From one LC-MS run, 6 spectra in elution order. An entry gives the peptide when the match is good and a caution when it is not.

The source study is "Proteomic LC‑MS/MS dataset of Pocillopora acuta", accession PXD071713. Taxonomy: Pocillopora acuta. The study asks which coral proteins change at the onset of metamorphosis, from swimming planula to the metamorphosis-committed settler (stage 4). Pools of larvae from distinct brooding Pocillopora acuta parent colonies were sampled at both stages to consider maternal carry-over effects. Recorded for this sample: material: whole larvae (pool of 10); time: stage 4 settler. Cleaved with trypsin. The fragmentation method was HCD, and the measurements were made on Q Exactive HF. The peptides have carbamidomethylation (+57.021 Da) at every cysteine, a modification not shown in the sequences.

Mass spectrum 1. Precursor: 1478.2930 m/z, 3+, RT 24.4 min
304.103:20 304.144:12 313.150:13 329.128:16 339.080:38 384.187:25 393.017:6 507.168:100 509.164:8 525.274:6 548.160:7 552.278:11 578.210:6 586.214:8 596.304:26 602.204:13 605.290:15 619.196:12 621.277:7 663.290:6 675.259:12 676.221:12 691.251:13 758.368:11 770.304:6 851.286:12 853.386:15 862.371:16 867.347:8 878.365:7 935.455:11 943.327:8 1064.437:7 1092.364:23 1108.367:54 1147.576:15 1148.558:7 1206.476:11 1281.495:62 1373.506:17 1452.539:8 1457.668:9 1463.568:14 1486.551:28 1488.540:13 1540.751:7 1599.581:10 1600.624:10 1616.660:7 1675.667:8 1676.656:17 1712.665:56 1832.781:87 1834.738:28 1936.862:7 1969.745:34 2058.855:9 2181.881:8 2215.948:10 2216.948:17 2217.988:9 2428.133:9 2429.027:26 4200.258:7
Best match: unknown

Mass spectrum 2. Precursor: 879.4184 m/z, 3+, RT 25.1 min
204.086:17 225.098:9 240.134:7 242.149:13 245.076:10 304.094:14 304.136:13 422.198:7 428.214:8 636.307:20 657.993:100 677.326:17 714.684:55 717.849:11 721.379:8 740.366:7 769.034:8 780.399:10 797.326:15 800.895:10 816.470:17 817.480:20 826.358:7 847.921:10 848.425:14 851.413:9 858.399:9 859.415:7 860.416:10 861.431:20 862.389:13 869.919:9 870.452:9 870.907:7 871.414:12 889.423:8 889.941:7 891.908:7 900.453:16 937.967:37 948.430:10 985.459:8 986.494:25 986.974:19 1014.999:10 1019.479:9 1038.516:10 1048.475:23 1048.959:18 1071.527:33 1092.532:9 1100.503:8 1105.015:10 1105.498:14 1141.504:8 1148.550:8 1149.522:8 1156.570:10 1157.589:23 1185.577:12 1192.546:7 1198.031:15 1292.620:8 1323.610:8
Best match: LQGEIAENSTDGEAEEEIKSETTR, 0.85
Mods: none; Chemical formula: C106H174N30O48; Precursor error: +9.0 ppm; Share of listed intensity explained: 14%
Fragment assignments:
242.149: b2
428.214: b4
721.379: y6
816.470: y7-H2O
948.430: y17²⁺
1048.475: y19²⁺
1092.532: y9
1105.015: y20²⁺
1141.504: b11-NH3
1198.031: y22²⁺
1292.620: y11

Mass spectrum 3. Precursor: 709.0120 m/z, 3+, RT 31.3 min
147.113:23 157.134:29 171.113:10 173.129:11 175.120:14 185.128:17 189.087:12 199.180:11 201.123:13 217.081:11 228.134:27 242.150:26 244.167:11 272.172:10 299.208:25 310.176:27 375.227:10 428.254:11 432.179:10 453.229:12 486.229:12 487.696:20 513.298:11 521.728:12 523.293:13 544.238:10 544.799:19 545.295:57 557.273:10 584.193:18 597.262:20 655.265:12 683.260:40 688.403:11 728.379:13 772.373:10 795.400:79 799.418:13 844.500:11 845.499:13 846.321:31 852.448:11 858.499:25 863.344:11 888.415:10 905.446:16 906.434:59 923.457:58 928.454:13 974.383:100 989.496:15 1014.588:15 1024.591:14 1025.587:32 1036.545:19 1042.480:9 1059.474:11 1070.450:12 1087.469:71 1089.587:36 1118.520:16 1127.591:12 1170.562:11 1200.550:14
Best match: no confident match
Part of the spectrum fits: KPCQTIAENAGVEAALVVEK, 3+, precursor 709.71. Ions: y1 147.113, y3 375.227, b6 728.379, b7 799.418, y8 858.499, b8 928.454, y10 1014.588, b11 1170.562

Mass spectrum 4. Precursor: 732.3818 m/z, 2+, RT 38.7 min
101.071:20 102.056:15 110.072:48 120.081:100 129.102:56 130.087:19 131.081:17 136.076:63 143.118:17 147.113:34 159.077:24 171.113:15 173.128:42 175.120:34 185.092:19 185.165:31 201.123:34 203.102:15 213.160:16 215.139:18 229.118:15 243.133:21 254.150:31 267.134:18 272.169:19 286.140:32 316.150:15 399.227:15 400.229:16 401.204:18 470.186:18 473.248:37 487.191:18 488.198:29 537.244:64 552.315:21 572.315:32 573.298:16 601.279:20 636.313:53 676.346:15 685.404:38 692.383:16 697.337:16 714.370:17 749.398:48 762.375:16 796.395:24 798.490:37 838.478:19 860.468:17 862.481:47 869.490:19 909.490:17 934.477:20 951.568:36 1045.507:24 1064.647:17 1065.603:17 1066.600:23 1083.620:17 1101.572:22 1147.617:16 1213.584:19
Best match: unassigned
Part of the spectrum fits: SDIGDILLVGGM(+15.99)TR, 2+, precursor 731.89. Ions: y1 175.120, b3 316.150, b5 488.198, y5 537.244, b6 601.279, y6 636.313, b7 714.370, y7 749.398, y8 862.481, y11 1147.617

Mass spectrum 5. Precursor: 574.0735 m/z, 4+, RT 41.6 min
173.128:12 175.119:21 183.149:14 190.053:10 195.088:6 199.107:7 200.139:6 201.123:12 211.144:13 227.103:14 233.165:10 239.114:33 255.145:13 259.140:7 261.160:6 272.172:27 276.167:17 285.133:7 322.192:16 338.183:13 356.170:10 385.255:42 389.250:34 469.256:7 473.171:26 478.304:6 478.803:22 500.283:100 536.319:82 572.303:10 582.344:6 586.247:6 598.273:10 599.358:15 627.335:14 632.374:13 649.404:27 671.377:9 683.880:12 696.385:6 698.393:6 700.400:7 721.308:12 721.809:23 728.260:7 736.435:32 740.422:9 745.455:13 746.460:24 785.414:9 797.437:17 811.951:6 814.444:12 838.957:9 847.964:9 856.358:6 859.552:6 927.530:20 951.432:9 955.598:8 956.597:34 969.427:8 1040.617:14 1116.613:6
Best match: no peptide assigned
Part of the spectrum fits: THVDCDKLPEMDLSLFITR, 4+, precursor 573.29. Ions: y1 175.119, b2 239.114, y2 276.167, b3 338.183, y3 389.250, y4 536.319, y5 649.404, y6 736.435, b7 856.358

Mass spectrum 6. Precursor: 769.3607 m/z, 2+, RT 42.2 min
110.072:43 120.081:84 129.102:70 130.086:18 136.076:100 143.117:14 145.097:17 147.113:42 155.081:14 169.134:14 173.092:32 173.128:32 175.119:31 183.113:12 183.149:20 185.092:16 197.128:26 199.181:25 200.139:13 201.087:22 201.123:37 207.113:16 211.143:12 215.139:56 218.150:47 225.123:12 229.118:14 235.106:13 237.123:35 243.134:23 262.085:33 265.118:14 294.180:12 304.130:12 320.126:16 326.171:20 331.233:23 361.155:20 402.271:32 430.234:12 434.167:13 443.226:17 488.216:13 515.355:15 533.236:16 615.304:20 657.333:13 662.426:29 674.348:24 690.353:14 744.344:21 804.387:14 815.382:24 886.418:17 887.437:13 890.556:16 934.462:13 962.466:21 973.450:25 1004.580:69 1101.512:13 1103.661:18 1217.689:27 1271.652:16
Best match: unknown
Part of the spectrum fits: TAM(+15.99)NVNDIFLAIAK, 2+, precursor 768.91. Ions: y1 147.113, b2 173.092, y2 218.150, b3 320.126, y3 331.233, y4 402.271, b4 434.167, y5 515.355, b5 533.236, y6 662.426, y9 1004.580, y11 1217.689